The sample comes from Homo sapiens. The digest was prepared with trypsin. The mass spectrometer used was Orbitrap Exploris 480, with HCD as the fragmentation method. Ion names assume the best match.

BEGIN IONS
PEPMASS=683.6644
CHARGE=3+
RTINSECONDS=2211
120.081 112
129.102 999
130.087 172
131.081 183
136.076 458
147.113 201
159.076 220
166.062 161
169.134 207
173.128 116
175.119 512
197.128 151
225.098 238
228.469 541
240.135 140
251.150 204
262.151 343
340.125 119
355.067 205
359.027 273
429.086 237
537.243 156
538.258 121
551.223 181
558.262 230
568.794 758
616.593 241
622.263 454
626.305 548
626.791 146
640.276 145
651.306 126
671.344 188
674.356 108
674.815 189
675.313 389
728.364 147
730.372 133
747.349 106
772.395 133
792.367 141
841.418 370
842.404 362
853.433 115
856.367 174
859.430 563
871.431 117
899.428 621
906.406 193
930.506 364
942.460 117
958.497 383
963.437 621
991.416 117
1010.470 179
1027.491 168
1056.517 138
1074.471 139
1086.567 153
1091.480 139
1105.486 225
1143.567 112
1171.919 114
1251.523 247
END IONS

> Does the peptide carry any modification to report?
Yes, list oxidation on M18.

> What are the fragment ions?
899.43 is y10-CH4SO+; 963.44 is y10+; 859.43 is b9+; 175.12 is y1+; 622.26 is y5+; 958.50 is b10+; 841.42 is b9-H2O+; 930.51 is a10+; 842.40 is b9-NH3+; 558.26 is y5-CH4SO+; 159.08 is b2+; 906.41 is y9+; 671.34 is b7+; 131.08 is a2+; 551.22 is y4+; 1027.49 is y11-CH4SO+; 537.24 is y11-H2O++; 1086.57 is b11+; 728.36 is y7-CH4SO+; 792.37 is y7+; 1074.47 is y11-NH3+; 1091.48 is y11+; 772.40 is b8+; 871.43 is b19-H2O++; 1143.57 is b12+

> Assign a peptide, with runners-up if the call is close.
1) SAGGRLETSVQGGGGLAM(ox)NDR: firm

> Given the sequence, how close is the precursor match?
The deviation from the calculated m/z of 683.6641 is +0.4 ppm.

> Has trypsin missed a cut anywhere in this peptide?
Uncut after R5; total 1.

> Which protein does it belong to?
Inner nuclear membrane protein Man1 (LEMD3, Q9Y2U8), residues 301 to 321.